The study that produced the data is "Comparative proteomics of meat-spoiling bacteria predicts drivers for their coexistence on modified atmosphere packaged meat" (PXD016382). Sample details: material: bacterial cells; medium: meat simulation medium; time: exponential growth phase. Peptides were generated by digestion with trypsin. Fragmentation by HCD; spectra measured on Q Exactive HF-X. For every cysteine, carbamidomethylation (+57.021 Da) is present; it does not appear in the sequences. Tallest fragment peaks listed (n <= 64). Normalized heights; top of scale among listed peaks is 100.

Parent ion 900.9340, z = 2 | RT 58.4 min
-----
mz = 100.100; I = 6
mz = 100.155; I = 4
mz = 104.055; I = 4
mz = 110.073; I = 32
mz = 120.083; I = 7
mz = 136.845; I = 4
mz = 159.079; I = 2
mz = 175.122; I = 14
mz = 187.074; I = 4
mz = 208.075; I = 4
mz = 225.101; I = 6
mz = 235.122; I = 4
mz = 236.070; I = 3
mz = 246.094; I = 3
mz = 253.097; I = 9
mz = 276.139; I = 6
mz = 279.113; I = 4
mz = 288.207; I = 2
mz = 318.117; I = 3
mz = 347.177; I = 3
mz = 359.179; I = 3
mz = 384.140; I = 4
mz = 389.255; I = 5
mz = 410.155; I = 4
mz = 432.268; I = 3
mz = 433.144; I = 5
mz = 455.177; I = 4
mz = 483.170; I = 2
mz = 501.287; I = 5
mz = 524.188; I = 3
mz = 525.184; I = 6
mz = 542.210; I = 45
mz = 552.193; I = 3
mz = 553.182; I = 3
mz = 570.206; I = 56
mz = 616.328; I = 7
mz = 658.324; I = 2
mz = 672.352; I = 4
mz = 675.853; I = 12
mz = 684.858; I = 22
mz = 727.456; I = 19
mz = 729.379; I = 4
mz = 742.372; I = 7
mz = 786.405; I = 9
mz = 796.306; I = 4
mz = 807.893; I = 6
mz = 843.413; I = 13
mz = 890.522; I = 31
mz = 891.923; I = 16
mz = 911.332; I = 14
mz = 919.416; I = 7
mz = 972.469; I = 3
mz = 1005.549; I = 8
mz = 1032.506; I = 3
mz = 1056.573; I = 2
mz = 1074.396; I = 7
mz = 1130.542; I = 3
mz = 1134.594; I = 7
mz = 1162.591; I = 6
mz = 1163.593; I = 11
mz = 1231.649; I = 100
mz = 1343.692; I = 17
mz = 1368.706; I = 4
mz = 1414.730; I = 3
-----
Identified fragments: 104.055 (imm. M); 110.073 (imm. H); 159.079 (a2); 175.122 (y1); 187.074 (b2); 225.101 (int. DH-28); 235.122 (int. HP); 253.097 (int. DH); 288.207 (y2); 318.117 (b3); 384.140 (int. MDH); 389.255 (y3); 433.144 (b4); 455.177 (int. AMDH); 542.210 (a5); 552.193 (b5-18); 570.206 (b5); 616.328 (y10^2); 675.853 (y11-18^2); 684.858 (y11^2); 727.456 (y6); 742.372 (y12^2); 796.306 (b7); 807.893 (y13^2); 843.413 (y14^2); 890.522 (y7); 891.923 (parent-18^2); 911.332 (b8); 1005.549 (y8); 1074.396 (b9); 1134.594 (y9); 1231.649 (y10); 1368.706 (y11)
Possible identities:
* DAMDHPEDYPQLTIR (good, 90%)
Modified residues: none | Theoretical neutral mass: 1799.8148 Da | Precursor mass error: +21.4 ppm | Share of listed intensity explained: 76% | Bonds covered: 12 of 14 | Observed mass: 1799.853 Da | Cleavage: one end was not made by the enzyme